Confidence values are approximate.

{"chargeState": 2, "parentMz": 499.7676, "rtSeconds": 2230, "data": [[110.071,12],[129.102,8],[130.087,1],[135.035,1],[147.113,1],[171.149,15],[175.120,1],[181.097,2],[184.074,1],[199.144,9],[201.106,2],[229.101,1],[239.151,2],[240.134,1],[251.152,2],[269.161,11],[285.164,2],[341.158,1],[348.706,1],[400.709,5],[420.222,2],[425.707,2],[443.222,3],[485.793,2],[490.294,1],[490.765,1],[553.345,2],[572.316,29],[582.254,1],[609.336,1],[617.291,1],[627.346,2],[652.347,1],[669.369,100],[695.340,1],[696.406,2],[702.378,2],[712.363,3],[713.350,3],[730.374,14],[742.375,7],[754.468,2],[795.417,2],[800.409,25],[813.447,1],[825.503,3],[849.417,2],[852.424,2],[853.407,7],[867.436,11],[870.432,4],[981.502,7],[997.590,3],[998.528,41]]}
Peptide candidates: {"KQDGSTIHI": "secure"}
Precursor error: +1.4 ppm; Matched intensity: 35%; Bond coverage: 6 of 8; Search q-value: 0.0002; Source protein: Large ribosomal subunit protein mL55 (MRPL55, Q7Z7F7); Position in protein: 58-66; Taxon: Homo sapiens
Identified fragments: 110.071 -> imm. H, 239.151 -> b2-H2O, 240.134 -> b2-NH3, 251.152 -> y2-H2O, 269.161 -> y2, 425.707 -> b8-NH3++, 490.765 -> prec-H2O++, 609.336 -> y6-H2O, 617.291 -> b6, 627.346 -> y6, 702.378 -> a7, 712.363 -> b7-H2O, 713.350 -> b7-NH3, 730.374 -> b7, 742.375 -> y7, 849.417 -> b8-H2O, 852.424 -> y8-H2O, 853.407 -> y8-NH3, 867.436 -> b8, 870.432 -> y8, 998.528 -> prec

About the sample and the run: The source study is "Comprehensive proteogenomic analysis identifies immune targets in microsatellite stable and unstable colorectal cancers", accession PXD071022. The sample was obtained from Homo sapiens. Protease digestion: not performed. Instrument used: Orbitrap Ascend.